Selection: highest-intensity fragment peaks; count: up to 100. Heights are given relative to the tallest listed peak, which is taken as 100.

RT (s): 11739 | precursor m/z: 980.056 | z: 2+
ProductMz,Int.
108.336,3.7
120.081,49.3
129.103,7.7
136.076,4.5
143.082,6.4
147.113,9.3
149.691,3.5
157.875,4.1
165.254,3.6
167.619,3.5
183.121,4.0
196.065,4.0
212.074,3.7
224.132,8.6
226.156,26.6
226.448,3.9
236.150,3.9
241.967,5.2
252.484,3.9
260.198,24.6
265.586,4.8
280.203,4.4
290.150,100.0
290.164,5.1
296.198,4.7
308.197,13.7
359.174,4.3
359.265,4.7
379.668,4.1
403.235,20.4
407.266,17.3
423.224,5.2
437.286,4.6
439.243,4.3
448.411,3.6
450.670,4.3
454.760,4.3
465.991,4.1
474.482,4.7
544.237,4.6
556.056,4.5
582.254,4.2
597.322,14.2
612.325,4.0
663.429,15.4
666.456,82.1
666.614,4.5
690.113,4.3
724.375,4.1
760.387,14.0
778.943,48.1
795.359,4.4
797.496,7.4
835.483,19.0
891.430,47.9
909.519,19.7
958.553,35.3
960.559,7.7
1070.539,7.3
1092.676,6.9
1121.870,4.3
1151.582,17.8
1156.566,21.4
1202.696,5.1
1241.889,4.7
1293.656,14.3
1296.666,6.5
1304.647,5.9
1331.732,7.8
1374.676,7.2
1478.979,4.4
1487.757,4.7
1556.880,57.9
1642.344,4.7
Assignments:
120.08  imm(F)
129.10  y1-H2O
136.08  imm(Y)
143.08  b1
147.11  y1
226.16  int. PK
260.20  y2
290.15  b2
308.20  int. PPL
359.27  y3
403.24  b3
407.27  int. PPLV
597.32  int. PKEEL
666.46  y6
760.39  int. PKEELY
778.94  y13++
797.50  y7
835.48  y14++
960.56  y8
1202.70  y10
1293.66  b10
1331.73  y11
1487.76  b12
1556.88  y13
Putative peptide: (+43.01)-VFLPKEELYMPPLVIK [99%]
PTMs: carbamylation on the N-terminus
Explained intensity: 61%
Cleavages seen: 12 of 15
Residues whose order the peaks leave open: P4-K5, E7-L8

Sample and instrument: The sample under study is from Homo sapiens. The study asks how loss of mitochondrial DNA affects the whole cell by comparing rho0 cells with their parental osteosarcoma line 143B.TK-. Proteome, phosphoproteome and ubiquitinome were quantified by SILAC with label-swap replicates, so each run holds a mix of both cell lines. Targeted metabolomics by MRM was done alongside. Enzymatic digestion was performed using trypsin. Fragmentation was carried out by HCD.